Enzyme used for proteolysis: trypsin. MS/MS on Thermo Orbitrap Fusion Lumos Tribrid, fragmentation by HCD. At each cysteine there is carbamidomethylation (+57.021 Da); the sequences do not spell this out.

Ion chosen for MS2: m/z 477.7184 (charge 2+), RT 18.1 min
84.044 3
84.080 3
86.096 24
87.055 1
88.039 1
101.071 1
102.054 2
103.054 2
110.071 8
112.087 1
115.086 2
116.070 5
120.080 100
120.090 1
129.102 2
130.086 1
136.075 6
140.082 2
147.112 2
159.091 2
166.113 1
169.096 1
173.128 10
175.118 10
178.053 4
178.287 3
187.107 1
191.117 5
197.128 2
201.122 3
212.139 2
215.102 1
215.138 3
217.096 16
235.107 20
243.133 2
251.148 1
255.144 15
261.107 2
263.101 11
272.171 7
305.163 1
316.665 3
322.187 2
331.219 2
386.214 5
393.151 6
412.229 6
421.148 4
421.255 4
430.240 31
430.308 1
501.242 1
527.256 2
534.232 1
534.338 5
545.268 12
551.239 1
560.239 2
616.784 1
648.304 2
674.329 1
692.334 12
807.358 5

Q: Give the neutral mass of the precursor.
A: It is 953.422 Da, since (m/z − 1.00728) × 2 gives that value.

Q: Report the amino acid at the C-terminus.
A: The residue is arginine (R).

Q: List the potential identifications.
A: FDFDGTPR (99%)

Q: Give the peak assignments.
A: {"imm(D)": 88.039, "imm(R-NH3)": 112.087, "imm(F)": 120.080, "y1": 175.118, "a2": 235.107, "y2-NH3": 255.144, "b2": 263.101, "y2": 272.171, "y4-H2O": 412.229, "y4": 430.240, "y5-H2O": 527.256, "y5": 545.268, "y6-H2O": 674.329, "y6": 692.334, "y7": 807.358}

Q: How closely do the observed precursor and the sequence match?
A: -2.1 ppm, based on a calculated m/z of 477.7194.

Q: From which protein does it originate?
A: Proteasome subunit alpha type-7 (PSMA7, O14818), residues 136 to 143.

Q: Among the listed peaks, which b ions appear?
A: b2.